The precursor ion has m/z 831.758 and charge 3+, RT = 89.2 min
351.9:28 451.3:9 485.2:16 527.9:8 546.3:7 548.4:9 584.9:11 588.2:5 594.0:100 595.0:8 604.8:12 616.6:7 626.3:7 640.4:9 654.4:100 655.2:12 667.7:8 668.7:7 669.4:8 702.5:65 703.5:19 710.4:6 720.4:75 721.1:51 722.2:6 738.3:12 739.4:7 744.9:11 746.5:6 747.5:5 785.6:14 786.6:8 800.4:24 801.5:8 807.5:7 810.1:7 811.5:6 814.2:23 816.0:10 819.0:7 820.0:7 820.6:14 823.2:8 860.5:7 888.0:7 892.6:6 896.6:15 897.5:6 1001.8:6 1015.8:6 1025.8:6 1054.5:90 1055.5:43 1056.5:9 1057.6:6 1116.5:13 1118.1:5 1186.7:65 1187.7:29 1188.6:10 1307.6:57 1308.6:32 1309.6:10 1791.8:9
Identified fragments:
451.3 y1 +K(tmtpro)
548.4 y2 +P
702.5 y4 +PG
351.9 y4^2+
1186.7 y10
594.0 y10^2+
720.4 y13^2+ +PGV
892.6 y17^2+
710.4 b3 +(tmtpro)-M(ox)EE
1054.5 b7
527.9 b7^2+
1307.6 b10 +PGV
654.4 b10^2+
746.5 b12^2+ +PS
1791.8 b16
896.6 b16^2+
584.9 y10-H2O^2+
819.0 y16-H2O^2+
811.5 a4
703.5 y4 isotope
1055.5 b7 isotope
1187.7 y10 isotope
1308.6 b10 isotope
Plausible peptides:
1) (tmtpro)-M(ox)EEESGAPGVPSGN(deam)GAPGPK(tmtpro) | more likely than not, 70%
Precursor neutral mass: 2492.252 Da

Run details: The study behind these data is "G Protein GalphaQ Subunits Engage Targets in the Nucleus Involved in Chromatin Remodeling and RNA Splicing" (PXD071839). Sample source (organism): Homo sapiens. Biotin labeling (500 µM, 1 h), streptavidin pulldown, on-bead trypsin digestion, TMT10plex labeling, high-pH reversed-phase fractionation into 8 fractions; nano-LC C18 on Orbitrap Fusion with multinotch SPS-MS3; Proteome Discoverer 2.4. Protein digestion was performed with trypsin. The measurements used Orbitrap Fusion as the mass spectrometer and CID for fragmentation. Expect fragment mass errors of up to 0.5 m/z.